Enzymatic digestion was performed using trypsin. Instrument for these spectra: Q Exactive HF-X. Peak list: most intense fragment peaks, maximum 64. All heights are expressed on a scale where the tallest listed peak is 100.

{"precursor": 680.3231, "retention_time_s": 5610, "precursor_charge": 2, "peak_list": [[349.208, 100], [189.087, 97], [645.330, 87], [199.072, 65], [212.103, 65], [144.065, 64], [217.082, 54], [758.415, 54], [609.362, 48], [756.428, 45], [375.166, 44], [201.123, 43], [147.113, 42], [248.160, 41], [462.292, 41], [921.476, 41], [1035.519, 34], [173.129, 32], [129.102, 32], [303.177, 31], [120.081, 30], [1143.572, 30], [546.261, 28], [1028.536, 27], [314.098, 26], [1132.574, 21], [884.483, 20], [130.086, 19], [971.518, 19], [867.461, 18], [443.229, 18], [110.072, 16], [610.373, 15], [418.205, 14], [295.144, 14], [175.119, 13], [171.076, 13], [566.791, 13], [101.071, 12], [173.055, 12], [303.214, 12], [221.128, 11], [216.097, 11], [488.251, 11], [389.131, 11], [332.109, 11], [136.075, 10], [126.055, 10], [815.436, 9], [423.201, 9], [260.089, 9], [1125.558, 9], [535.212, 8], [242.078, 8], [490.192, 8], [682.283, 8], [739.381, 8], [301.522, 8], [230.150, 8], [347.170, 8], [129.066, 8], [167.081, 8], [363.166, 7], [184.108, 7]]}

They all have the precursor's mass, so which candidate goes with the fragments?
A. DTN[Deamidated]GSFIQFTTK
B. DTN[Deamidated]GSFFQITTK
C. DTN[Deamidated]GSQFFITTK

Candidate C. The matched b and y ions number 10 for A, 11 for B and 13 for C.

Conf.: high
Ions assigned:
349.208 y3
189.087 a2
199.072 b2-18
217.082 b2
609.362 y5
756.428 y6
147.113 y1
248.160 y2
462.292 y4
129.102 y1-18
120.081 imm. F
1143.572 y10
1028.536 y9
314.098 b3-18
884.483 y7
130.086 y1-17
971.518 y8
867.461 y7-17
295.144 internal-FF
101.071 imm. Q
173.055 internal-N[Deamidated]G
216.097 internal-SQ
389.131 b4
332.109 b3
423.201 internal-QFF
260.089 internal-N[Deamidated]GS
1125.558 y10-18
242.078 internal-N[Deamidated]GS-18
230.150 y2-18
363.166 internal-SQF